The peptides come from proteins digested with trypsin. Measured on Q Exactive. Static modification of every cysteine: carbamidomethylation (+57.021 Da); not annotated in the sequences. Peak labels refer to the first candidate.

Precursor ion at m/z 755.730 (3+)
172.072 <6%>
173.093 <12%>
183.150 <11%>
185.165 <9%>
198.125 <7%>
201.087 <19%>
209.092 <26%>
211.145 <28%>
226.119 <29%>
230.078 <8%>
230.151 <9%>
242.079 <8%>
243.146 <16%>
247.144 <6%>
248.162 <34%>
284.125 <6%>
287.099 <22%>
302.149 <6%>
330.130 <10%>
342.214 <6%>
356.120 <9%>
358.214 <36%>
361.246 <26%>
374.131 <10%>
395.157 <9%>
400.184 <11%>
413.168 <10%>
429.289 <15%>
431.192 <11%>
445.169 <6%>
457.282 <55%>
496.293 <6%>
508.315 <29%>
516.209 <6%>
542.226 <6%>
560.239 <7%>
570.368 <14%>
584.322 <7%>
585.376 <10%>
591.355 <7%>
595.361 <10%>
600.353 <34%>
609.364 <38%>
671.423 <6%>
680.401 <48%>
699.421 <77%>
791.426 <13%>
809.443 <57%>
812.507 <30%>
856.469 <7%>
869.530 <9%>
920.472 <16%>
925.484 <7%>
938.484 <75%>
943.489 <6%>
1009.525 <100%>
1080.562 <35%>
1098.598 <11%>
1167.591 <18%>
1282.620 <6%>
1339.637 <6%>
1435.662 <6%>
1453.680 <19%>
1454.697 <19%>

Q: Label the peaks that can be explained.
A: y2 248.16, y3 361.25, y4 508.32, y5 609.36, y6 680.40, y7 809.44, y8 938.48, y9 1009.53, y10 1080.56, y11 1167.59, y12 1282.62, y13 1339.64, y15 1453.68, b2 243.15, b5 600.35, b6 699.42, b7 812.51, b8 869.53, b11 1098.60, y2-18 230.15, y5-18 591.36, y7-18 791.43, y8-18 920.47, b2-17 226.12, a6 671.42, int. GGG 172.07, int. AT 173.09, int. PL-28 183.15, int. AE 201.09, int. PL 211.15, int. GGD 230.08, int. FV 247.14, int. GGGD 287.10, int. AEE 330.13, int. PLF 358.21, int. PLFV 457.28, int. PLFVI 570.37

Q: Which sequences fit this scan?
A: NKPLFVIGGGDSAAEEATFLTK (confidence 99%)

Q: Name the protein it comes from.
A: Thioredoxin reductase (FUG_LOCUS258036, A0A4E9DI83, Gibberella zeae), residues 210 to 231.

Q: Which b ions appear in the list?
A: b2, b5, b6, b7, b8 and b11.

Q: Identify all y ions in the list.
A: y2, y3, y4, y5, y6, y7, y8, y9, y10, y11, y12, y13 and y15.